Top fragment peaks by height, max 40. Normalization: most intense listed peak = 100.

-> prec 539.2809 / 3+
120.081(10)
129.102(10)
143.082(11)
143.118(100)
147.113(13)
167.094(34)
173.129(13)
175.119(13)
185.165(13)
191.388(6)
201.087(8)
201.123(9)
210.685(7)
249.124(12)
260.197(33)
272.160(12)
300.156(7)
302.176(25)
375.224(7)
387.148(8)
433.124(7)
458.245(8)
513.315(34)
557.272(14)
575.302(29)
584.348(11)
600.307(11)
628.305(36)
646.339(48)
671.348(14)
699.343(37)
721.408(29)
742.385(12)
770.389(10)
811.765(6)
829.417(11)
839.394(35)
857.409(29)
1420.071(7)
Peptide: AERAEAAASLAAEDLK
Certainty: firm
Modified residues: none | Theoretical neutral mass: 1614.8213 Da | Error: -0.3 ppm | Share of listed intensity explained: 52% | Bonds covered: 10 of 15 | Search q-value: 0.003 | Order not shown by the fragments: A1-E2, R3-E5, A8-S9, A12-E13
Fragment matches:
  129.102 y1-18
  143.082 internal-AA
  147.113 y1
  173.129 internal-SL-28
  201.087 b2
  201.123 internal-SL
  260.197 y2
  272.160 internal-ASL
  375.224 y3
  387.148 internal-AAED
  557.272 b5
  575.302 y5
  600.307 a6
  628.305 b6
  646.339 y6
  671.348 a7
  699.343 b7
  829.417 a9
  839.394 b9-18
  857.409 b9

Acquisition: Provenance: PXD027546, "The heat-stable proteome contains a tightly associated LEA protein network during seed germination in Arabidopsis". Biological source: Arabidopsis thaliana. Enzyme used for proteolysis: trypsin. Tandem mass spectra were obtained on Q Exactive HF by means of HCD fragmentation.